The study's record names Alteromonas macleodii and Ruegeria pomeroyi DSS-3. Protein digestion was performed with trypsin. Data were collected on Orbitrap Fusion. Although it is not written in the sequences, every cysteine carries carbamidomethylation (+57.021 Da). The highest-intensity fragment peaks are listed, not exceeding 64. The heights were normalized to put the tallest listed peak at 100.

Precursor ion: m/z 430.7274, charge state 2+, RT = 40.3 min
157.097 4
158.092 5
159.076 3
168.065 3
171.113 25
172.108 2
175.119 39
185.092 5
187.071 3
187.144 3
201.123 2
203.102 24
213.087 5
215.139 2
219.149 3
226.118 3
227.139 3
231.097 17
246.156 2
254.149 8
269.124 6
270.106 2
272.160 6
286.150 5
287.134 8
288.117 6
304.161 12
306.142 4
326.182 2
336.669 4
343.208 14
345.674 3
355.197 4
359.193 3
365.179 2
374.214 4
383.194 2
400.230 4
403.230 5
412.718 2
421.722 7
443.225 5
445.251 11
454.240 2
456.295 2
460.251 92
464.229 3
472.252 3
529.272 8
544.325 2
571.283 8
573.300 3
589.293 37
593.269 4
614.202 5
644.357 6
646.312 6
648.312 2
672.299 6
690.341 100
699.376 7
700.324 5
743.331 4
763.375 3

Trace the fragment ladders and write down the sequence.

The precursor is at m/z 430.7274, its charge is 2+, and its neutral mass is 859.440 Da.

y ladder, starting at 19.018 for water plus a proton, read from the C-terminus:
y1 175.119: +156.101 = R
y2 304.161: +129.042 = E
y3 403.230: +99.069 = V
y4 460.251: +57.021 = G
y5 589.293: +129.042 = E
y6 690.341: +101.048 = T
Step from the final y ion to the whole peptide (MH+): 170.11 = a gap consistent with A + V, or G + L/I

The b ions, taken from the N-terminus, build up from a proton (1.007):
b2 171.113: +170.106 = a gap consistent with A + V, or G + L/I
b3 272.160: +101.047 = T

These singly charged ions give only part of the sequence: {170.106}TEGVER.

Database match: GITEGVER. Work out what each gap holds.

170.106 = GI (calculated 170.106)
Total: 859.440 Da calculated, 859.440 Da from the precursor.

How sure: 99%
Fragment annotation:
y6+	690.341
y4+	460.251
y1+	175.119
y5+	589.293
b2+	171.113
int TE-CO	203.102
int TE	231.097
y2+	304.161
y5-H2O+	571.283
y2-NH3+	287.134
b3-H2O+	254.149
precursor-H2O++	421.722
b3+	272.160
int TEG	288.117
y3+	403.230
int TE-H2O	213.087
y4-NH3+	443.225
y1-NH3+	158.092
y2-H2O+	286.150
y6-H2O++	336.669
int GV	157.097
int EG	187.071
int IT-CO	187.144
int EG-CO	159.076
y6++	345.674
int IT	215.139
b4-H2O+	383.194
int TEG-H2O	270.106